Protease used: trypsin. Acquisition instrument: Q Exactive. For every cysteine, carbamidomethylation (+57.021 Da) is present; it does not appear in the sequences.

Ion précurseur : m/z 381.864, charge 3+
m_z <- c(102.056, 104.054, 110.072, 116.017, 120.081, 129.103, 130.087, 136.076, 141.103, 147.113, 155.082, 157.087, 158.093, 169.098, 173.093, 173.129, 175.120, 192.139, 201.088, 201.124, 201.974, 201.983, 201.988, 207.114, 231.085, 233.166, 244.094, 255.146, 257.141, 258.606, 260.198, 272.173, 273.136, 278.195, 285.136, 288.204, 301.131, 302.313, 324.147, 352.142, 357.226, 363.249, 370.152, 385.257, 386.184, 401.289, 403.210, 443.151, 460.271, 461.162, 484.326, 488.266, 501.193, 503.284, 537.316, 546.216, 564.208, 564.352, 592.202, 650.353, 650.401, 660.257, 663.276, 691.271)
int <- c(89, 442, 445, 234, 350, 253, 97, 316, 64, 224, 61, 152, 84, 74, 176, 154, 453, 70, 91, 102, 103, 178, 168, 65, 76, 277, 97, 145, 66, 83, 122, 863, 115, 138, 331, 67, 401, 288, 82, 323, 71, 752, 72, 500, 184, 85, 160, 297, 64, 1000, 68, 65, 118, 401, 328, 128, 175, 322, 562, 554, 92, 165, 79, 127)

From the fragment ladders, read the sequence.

Given a precursor m/z of 381.864 and a charge of 3+, the neutral mass equals 1142.570 Da.

Start at 19.018 (water plus a proton) and follow the y series from the C-terminus:
y1 175.120: +156.102 = R
y2 272.173: +97.053 = P
y3 385.257: +113.084 = L/I
y4 484.326: +99.069 = V
Remainder from the last y ion to MH+: 659.25 = a gap, not read here

We read the b series from the N-terminus, starting from a proton (1.007):
b2 285.136: +284.129 = a gap that fits F + H (order open)
b3 386.184: +101.048 = T
b4 546.216: +160.032 = C(+57.02)
b5 660.257: +114.041 = N

Together the steps give [gap 284.129]TCNVLPR, with each open stretch written as its mass. Each L may be isoleucine.

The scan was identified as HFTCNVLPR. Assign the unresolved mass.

- HF: calculated 284.127, observed 284.129
Peptide mass: 1142.565 Da (calculated).

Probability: 99%
Peak annotations:
y2	272.173
y3	385.257
y1	175.120
imm(H)	110.072
imm(F)	120.081
b2	285.136
b3	386.184
b5	660.257
y2-NH3	255.146
b4	546.216
y1-NH3	158.093
y4	484.326
a2	257.141